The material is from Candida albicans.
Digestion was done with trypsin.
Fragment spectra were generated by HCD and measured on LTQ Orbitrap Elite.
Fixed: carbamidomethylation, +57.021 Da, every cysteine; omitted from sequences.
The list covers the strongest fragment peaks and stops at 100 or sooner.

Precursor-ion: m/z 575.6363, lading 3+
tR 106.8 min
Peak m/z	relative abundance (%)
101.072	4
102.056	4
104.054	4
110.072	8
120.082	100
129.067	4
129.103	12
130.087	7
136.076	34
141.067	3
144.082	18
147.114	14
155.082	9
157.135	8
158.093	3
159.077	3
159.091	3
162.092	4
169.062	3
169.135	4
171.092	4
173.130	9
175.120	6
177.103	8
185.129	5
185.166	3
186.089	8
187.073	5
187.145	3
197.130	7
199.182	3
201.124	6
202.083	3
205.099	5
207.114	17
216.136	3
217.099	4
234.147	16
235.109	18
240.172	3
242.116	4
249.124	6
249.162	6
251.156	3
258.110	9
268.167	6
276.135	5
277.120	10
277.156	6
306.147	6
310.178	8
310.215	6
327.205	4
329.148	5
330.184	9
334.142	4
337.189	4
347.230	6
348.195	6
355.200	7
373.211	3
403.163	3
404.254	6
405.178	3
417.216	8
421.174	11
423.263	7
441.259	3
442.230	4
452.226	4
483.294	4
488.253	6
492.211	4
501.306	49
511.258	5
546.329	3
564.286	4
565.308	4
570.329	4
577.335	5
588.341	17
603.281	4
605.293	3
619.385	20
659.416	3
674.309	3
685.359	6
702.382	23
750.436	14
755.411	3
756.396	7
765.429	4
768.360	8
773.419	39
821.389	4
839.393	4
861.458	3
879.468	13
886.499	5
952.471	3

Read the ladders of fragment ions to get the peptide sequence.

The precursor's neutral mass is 1723.887 Da, given m/z 575.6363 and charge 3+.

Beginning at water plus a proton (19.018), read the y ions from the C-terminus:
y1 147.114: +128.096 = K
y2 234.147: +87.033 = S
y3 347.230: +113.083 = L/I
y4 404.254: +57.024 = G
y5 501.306: +97.052 = P
y6 588.341: +87.035 = S
y7 702.382: +114.041 = N
y8 773.419: +71.037 = A
y9 886.499: +113.080 = L/I
Subtracting the last y ion from MH+: 838.40 = a gap, not read here

b series (read from the N-terminus; start 1.007, a proton):
b2 235.109: +234.102 = a gap, perhaps A + Y, or F + S, or H + P
b3 348.195: +113.086 = L/I
b4 511.258: +163.063 = Y
b? 768.360: +257.102 = a gap, perhaps A + W, or C(+57.02) + P, or E + Q
b? 839.393: +71.033 = A
b? 952.471: +113.078 = L/I

Result: [gap 234.102]LY[gap 257.102]ALANSPGLSK, incomplete where a mass is shown. Each L may be isoleucine.

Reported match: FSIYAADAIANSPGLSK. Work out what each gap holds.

234.102 = FS (calculated 234.100)
257.102 = AAD (calculated 257.101)
Its calculated mass is 1723.878 Da, and the precursor gives 1723.887.

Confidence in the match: 99%
Fragment assignments:
120.082	immonium F
129.103	y1-H2O
130.087	y1-NH3
136.076	immonium Y
147.114	y1
155.082	internal PG
157.135	internal AI-CO
158.093	internal AN-CO
159.077	internal AD-CO
173.130	internal SI-CO
185.129	internal AI
186.089	internal AN
187.073	internal AD
201.124	internal SI
202.083	internal NS
207.114	a2
216.136	y2-H2O
217.099	b2-H2O
234.147	y2
235.109	b2
242.116	internal SPG
249.162	internal IY-CO
251.156	y5++
258.110	internal AAD
268.167	internal PGL
277.156	internal IY
306.147	internal YAA
329.148	internal AADA
330.184	b3-H2O
347.230	y3
348.195	b3
355.200	internal SPGL
404.254	y4
421.174	internal YAAD
483.294	y5-H2O
501.306	y5
511.258	b4
564.286	b5-H2O
570.329	y6-H2O
588.341	y6
685.359	y7-NH3
702.382	y7
755.411	y8-H2O
756.396	y8-NH3
768.360	b7
773.419	y8
821.389	b8-H2O
839.393	b8
886.499	y9
952.471	b9